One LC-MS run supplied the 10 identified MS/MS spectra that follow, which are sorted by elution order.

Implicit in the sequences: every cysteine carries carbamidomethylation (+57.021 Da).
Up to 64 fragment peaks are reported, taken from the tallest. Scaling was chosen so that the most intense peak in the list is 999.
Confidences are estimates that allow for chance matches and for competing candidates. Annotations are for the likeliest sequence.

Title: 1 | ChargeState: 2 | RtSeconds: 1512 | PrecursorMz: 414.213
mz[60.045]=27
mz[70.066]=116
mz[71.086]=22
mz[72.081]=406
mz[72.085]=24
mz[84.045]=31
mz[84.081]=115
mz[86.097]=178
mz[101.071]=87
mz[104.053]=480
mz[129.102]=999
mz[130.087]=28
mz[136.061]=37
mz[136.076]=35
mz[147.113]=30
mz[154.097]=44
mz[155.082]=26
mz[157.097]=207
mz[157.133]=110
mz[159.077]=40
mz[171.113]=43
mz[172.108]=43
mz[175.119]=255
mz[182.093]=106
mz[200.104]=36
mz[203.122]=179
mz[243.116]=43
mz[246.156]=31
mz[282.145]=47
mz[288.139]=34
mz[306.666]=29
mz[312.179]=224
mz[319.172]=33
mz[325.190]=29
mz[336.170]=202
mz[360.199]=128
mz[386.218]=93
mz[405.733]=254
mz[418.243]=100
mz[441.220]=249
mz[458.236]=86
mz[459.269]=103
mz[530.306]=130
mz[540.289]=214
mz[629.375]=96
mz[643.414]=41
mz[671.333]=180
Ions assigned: {"175.12": "y1+ +R", "312.18": "y2+ +H", "441.22": "y3+ +E", "540.29": "y4+ +V", "671.33": "y5+ +M", "336.17": "y5++", "157.10": "b2+ +GV", "288.14": "b3+ +M", "129.10": "a2+", "72.08": "imm. V", "84.05": "imm. E-H2O", "104.05": "imm. M"}
Top candidate: GVMVEHR, very high, 99%
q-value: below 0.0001

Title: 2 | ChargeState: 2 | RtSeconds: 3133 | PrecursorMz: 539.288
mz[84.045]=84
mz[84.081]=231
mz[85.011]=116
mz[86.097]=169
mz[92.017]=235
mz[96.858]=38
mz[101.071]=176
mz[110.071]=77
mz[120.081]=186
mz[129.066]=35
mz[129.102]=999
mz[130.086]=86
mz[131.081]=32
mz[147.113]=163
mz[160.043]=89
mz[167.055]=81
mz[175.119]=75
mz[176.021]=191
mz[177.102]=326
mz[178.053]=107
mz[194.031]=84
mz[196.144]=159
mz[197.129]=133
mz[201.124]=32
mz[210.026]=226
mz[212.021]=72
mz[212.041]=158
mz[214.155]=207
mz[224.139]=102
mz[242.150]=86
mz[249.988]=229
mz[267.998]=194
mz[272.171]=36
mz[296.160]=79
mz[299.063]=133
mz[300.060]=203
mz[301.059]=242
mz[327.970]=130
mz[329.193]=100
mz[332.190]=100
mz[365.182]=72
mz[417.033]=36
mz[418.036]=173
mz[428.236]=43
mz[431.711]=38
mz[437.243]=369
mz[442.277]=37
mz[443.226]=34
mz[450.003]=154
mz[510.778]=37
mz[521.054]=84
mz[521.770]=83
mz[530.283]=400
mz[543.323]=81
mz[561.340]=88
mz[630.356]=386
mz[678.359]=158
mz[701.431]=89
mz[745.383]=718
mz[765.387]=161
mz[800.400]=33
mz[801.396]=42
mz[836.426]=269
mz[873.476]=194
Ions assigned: {"175.12": "y1+ +R", "272.17": "y2+ +P", "329.19": "y3+ +G", "442.28": "y4+ +L", "543.32": "y5+ +T", "630.36": "y6+ +S", "745.38": "y7+ +D", "873.48": "y8+ +K", "437.24": "y8++", "510.78": "y9++ +F", "428.24": "y8-H2O++", "443.23": "b9-H2O++", "177.10": "a2+", "530.28": "parent-H2O++", "84.08": "imm. K-NH3", "86.10": "imm. L/I", "120.08": "imm. F"}
Top candidate: GFKDSTLGPR, very high, 99%
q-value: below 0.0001
Another precursor seems to contribute: QLASFAQGQK (2+, m/z 539.29): y1+ 147.11, b2+ 242.15, y3+ 332.19, y6+ 678.36, y7+ 765.39, y8+ 836.43

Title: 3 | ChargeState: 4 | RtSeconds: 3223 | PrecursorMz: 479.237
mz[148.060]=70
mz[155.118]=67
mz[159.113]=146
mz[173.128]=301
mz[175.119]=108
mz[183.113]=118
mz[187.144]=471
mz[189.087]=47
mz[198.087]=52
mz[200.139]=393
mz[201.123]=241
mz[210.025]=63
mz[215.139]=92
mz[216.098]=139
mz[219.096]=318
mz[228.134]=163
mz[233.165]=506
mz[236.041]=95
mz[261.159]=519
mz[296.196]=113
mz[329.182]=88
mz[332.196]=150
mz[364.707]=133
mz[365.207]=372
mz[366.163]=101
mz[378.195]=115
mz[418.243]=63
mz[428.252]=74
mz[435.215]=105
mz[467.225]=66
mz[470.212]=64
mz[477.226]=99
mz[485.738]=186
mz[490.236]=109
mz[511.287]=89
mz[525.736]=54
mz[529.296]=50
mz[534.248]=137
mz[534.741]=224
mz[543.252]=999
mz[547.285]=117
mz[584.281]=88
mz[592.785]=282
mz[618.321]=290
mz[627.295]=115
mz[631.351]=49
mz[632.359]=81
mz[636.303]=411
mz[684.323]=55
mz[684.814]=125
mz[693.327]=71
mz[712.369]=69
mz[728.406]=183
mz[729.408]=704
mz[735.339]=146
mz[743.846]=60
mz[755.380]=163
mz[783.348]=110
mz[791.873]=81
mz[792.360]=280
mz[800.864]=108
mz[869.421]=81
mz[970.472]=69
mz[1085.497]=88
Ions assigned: {"418.24": "y3+ +RDK", "547.29": "y4+ +E", "618.32": "y5+ +A", "755.38": "y6+ +H", "378.20": "y6++", "869.42": "y7+ +N", "435.22": "y7++", "970.47": "y8+ +T", "485.74": "y8++", "1085.50": "y9+ +D", "543.25": "y9++", "592.79": "y10++ +V", "636.30": "y11++ +S", "693.33": "y12++ +N", "743.85": "y13++ +T", "800.86": "y14++ +N", "534.25": "y14+++", "201.12": "b2+ +VT", "428.25": "b4+ +IN", "529.30": "b5+ +T", "684.32": "b13++", "477.23": "y8-NH3++", "534.74": "y9-NH3++", "584.28": "y10-NH3++", "627.30": "y11-H2O++", "684.81": "y12-NH3++", "735.34": "y13-NH3++", "791.87": "y14-H2O++", "792.36": "y14-NH3++", "183.11": "b2-H2O+", "296.20": "b3-H2O+", "511.29": "b5-H2O+", "712.37": "b7-H2O+", "173.13": "a2+", "187.14": "TI-CO internal", "198.09": "NT-H2O internal", "200.14": "IN-CO internal", "215.14": "TI internal", "216.10": "NT internal", "228.13": "IN internal", "329.18": "TIN internal"}
Top candidate: VTINTNSVDTNHAERDK, very high, 99%
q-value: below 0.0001

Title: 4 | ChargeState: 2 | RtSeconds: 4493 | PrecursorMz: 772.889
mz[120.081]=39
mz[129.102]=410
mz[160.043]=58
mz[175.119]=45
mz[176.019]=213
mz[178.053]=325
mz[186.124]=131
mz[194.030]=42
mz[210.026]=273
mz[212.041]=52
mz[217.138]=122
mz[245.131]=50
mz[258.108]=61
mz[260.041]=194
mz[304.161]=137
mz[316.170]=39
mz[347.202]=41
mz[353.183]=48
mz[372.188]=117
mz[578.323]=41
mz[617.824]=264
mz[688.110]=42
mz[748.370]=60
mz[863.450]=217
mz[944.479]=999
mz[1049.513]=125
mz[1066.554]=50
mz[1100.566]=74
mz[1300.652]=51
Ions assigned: {"175.12": "y1+ +R", "347.20": "y3+ +AT", "748.37": "y8+", "944.48": "y10+ +PV", "1100.57": "y12+ +GV", "1300.65": "y14+ +AE", "245.13": "b2+ +ML", "316.17": "b3+ +A", "217.14": "a2+", "258.11": "AEG internal"}
Top candidate: MLAEGVPVGAGTDATR, high, 90%
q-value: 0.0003

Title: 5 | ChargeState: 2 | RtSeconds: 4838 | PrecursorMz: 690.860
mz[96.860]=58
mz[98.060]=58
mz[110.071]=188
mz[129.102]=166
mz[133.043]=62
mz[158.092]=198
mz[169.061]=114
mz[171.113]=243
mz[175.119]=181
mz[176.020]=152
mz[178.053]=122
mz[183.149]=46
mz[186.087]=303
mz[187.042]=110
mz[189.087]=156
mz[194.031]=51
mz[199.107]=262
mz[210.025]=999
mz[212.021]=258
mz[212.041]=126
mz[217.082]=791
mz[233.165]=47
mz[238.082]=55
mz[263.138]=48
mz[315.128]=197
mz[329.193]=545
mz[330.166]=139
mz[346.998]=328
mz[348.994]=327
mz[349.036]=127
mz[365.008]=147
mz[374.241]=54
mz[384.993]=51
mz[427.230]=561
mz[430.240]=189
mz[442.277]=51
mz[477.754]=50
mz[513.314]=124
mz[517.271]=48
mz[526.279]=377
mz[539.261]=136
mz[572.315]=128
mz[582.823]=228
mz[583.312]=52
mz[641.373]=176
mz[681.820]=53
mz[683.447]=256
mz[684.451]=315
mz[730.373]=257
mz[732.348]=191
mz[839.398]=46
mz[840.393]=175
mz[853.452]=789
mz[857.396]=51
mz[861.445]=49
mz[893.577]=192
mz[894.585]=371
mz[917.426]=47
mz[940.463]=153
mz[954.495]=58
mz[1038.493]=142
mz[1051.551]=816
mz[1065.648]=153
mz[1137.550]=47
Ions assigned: {"175.12": "y1+ +R", "329.19": "y3+ +PG", "442.28": "y4+ +L", "513.31": "y5+ +A", "641.37": "y6+ +Q", "853.45": "y8+ +PD", "427.23": "y8++", "954.50": "y9+ +T", "477.75": "y9++", "1051.55": "y10+ +P", "526.28": "y10++", "582.82": "y11++ +L", "217.08": "b2+ +SE", "330.17": "b3+ +L", "158.09": "y1-NH3+", "517.27": "y10-H2O++", "189.09": "a2+", "171.11": "PT-CO internal", "199.11": "PT internal", "315.13": "DQA internal"}
Top candidate: SELPTPDQALPGR, very high, 99%
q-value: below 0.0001

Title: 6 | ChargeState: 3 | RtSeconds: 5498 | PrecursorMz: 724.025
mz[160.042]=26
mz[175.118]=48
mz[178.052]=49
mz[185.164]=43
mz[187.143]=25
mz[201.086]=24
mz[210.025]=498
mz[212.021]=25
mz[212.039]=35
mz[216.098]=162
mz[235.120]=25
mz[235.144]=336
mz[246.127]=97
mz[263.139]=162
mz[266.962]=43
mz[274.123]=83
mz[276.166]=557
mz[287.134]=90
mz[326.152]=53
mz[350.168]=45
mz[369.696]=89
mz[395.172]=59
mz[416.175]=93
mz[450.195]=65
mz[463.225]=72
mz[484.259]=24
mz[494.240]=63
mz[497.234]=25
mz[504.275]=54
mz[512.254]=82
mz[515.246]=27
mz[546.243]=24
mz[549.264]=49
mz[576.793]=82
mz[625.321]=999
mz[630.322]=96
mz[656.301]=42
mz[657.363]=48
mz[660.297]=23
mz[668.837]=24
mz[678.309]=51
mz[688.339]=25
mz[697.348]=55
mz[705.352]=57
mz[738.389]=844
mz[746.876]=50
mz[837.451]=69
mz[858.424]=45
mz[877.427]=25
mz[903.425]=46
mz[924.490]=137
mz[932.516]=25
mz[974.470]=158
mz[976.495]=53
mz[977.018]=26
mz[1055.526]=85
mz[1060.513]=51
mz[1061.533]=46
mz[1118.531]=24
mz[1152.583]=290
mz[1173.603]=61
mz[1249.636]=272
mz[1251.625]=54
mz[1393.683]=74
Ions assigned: {"175.12": "y1+ +R", "276.17": "y2+ +T", "504.28": "y4+ +LD", "738.39": "y6+ +PH", "369.70": "y6++", "837.45": "y7+ +V", "924.49": "y8+ +S", "1055.53": "y9+ +M", "1152.58": "y10+ +P", "576.79": "y10++", "1249.64": "y11+ +P", "625.32": "y11++", "668.84": "y12++ +S", "1393.68": "y13+ +G", "697.35": "y13++", "746.88": "y14++ +V", "263.14": "b2+ +VY", "350.17": "b3+ +S", "549.26": "b5+ +QA", "678.31": "b6+ +E", "688.34": "y13-H2O++", "660.30": "b6-H2O+", "903.43": "b9-H2O+", "235.14": "a2+", "201.09": "AE internal", "216.10": "SQ internal", "235.12": "PH internal", "287.13": "SQA internal", "326.15": "PPM internal", "416.18": "SQAE internal", "450.20": "YSQA internal", "463.23": "PHLD internal", "512.25": "PPMSV internal"}
Top candidate: VYSQAEVGSPPMSVPHLDTR, very high, 99%
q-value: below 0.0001

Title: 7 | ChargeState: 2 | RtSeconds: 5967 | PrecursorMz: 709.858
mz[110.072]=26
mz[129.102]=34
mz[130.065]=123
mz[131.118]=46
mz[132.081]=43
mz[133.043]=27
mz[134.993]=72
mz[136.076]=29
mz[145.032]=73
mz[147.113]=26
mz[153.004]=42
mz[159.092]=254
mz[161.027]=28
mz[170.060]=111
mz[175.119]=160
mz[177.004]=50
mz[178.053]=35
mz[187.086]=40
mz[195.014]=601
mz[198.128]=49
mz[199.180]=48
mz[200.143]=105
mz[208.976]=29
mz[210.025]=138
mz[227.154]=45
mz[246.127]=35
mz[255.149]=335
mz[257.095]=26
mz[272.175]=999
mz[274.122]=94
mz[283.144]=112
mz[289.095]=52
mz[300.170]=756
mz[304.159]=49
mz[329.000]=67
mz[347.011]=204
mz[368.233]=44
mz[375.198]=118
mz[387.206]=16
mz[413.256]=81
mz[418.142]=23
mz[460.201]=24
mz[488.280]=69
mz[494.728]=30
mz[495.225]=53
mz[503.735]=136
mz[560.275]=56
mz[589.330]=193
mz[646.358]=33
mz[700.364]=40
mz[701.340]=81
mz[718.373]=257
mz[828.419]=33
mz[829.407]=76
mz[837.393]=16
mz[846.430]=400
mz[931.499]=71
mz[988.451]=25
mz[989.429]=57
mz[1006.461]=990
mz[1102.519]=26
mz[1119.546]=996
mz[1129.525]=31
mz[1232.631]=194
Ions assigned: {"175.12": "y1+ +R", "304.16": "y2+ +E", "375.20": "y3+ +A", "488.28": "y4+ +L", "589.33": "y5+ +T", "718.37": "y6+ +E", "846.43": "y7+ +Q", "1006.46": "y8+ +C", "503.74": "y8++", "1119.55": "y9+ +I", "560.28": "y9++", "1232.63": "y10+ +L", "300.17": "b2+ +WL", "413.26": "b3+ +I", "701.34": "b5+ +CQ", "700.36": "y6-H2O+", "828.42": "y7-H2O+", "829.41": "y7-NH3+", "988.45": "y8-H2O+", "989.43": "y8-NH3+", "494.73": "y8-H2O++", "495.23": "y8-NH3++", "1102.52": "y9-NH3+", "272.18": "a2+", "246.13": "IC-CO internal", "274.12": "IC internal", "289.10": "CQ internal", "387.21": "LIC internal", "133.04": "imm. C(cam)", "159.09": "imm. W"}
Top candidate: WLICQETLAER, very high, 99%
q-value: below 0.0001

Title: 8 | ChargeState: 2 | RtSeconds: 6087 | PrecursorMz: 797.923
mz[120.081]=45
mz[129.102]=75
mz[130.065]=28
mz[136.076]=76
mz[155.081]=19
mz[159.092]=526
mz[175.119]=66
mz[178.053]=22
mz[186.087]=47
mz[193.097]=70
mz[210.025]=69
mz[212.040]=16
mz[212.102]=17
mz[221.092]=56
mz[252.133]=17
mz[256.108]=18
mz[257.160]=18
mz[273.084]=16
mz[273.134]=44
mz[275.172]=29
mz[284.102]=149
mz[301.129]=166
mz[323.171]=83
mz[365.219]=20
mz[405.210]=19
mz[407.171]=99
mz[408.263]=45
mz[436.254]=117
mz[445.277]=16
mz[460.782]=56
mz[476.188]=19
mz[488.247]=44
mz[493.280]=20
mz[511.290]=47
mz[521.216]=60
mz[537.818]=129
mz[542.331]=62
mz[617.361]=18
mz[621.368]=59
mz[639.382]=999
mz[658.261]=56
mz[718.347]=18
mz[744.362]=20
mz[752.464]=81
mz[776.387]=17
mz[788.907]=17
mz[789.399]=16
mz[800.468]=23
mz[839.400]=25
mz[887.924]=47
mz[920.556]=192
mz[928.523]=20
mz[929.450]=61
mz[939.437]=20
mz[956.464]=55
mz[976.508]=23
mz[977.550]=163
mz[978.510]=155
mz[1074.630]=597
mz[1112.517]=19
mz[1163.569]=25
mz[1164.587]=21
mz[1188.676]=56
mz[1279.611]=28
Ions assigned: {"275.17": "y2+ +QK", "445.28": "y4+ +GI", "542.33": "y5+ +P", "639.38": "y6+ +P", "752.46": "y7+ +L", "920.56": "y9+ +PA", "460.78": "y9++", "1074.63": "y11+ +PG", "537.82": "y11++", "1188.68": "y12+ +N", "221.09": "b2+ +GY", "407.17": "b3+ +W", "521.22": "b4+ +N", "956.46": "b9+", "129.10": "y1-H2O+", "257.16": "y2-H2O+", "658.26": "b6-NH3+", "939.44": "b9-NH3+", "193.10": "a2+", "155.08": "PG internal", "212.10": "NP internal", "252.13": "PGP internal", "273.13": "WN-CO internal", "301.13": "WN internal", "323.17": "PGPA internal", "365.22": "LPPG internal", "436.25": "PGPAL internal", "493.28": "PPGIQ internal", "136.08": "imm. Y", "159.09": "imm. W"}
Top candidate: GYWNPGPALPPGIQK, very high, 99%
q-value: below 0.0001

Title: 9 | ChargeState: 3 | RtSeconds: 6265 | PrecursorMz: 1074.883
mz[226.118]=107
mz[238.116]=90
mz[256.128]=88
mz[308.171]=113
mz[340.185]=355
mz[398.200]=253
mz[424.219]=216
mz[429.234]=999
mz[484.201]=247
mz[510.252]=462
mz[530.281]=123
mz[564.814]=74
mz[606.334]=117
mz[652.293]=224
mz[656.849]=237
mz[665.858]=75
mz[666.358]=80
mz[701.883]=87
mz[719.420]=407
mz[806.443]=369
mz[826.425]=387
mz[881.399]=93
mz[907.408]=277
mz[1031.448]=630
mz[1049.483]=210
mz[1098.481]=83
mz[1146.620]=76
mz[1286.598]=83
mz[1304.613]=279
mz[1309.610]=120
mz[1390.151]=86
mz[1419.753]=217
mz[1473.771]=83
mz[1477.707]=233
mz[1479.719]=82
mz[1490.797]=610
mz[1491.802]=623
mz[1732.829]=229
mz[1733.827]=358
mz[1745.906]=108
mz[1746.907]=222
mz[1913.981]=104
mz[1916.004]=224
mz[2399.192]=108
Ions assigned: {"429.23": "y4+", "530.28": "y5+ +T", "826.43": "y8+ +PQA", "1309.61": "y12+", "1477.71": "y14+ +PA", "1732.83": "y17+ +PSA", "308.17": "b3+ +GLH", "606.33": "b6+ +AIN", "719.42": "b7+ +I", "806.44": "b8+ +S", "1146.62": "b12+", "1419.75": "b15+ +TTA", "1490.80": "b16+ +A", "1745.91": "b19+ +PSA", "1913.98": "b21+ +PA", "2399.19": "y25-H2O+", "564.81": "b12-H2O++", "665.86": "b14-H2O++", "666.36": "b14-NH3++", "1473.77": "b16-NH3+", "226.12": "PQ internal", "238.12": "SPA-H2O internal", "256.13": "SPA internal", "340.19": "PIE internal", "398.20": "PQAT internal", "424.22": "PSAPA internal", "484.20": "PQEE internal", "652.29": "PAPQEE internal", "1491.80": "b16+ iso1", "1733.83": "y17+ iso1", "1746.91": "b19+ iso1"}
Top candidate: GLHAINISPATATTAAPSAPAPQEEPQATPIEA, high, 90%
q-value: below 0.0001

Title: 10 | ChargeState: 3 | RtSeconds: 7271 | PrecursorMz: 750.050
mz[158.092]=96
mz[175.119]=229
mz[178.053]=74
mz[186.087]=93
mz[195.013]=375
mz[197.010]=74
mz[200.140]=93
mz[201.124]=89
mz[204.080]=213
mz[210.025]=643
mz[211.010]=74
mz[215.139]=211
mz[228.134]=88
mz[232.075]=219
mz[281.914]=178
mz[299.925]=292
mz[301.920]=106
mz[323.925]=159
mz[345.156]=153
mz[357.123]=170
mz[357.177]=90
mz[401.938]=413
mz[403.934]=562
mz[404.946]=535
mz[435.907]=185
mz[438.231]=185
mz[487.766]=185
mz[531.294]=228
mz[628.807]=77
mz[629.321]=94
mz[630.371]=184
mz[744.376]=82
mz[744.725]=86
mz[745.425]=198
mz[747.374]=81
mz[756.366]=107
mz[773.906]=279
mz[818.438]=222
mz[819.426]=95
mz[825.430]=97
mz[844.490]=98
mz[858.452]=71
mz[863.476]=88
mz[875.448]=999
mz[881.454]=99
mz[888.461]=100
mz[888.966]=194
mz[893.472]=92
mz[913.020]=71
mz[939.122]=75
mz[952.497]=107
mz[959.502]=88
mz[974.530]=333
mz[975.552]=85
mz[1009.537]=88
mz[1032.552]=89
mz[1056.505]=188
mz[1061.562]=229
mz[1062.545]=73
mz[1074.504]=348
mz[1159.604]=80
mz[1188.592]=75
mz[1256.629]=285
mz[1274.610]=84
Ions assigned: {"531.29": "y4+", "630.37": "y5+ +V", "818.44": "y7+ +GM", "875.45": "y8+ +G", "438.23": "y8++", "974.53": "y9+ +V", "487.77": "y9++", "1061.56": "y10+ +S", "893.47": "y18++", "756.37": "b7+", "1074.50": "b11+", "1274.61": "b13+ +LS", "744.38": "b16++ +VGG", "1056.51": "b11-H2O+", "1256.63": "b13-H2O+", "628.81": "b13-H2O++", "215.14": "a2+", "228.13": "GGL internal"}
Top candidate: ELGYHGVGFGGLSVGGMVNNRK, high, 90%
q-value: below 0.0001

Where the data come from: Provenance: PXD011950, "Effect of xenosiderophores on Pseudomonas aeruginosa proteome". Material from Pseudomonas aeruginosa PAO1 was analysed. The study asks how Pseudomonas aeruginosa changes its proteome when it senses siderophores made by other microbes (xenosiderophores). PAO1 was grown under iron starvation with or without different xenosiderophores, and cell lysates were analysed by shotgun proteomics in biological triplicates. Sample conditions: strain: PAO1; material: cell lysate; medium: iron-starvation medium. The peptides result from digestion with trypsin. Acquisition instrument: Q Exactive.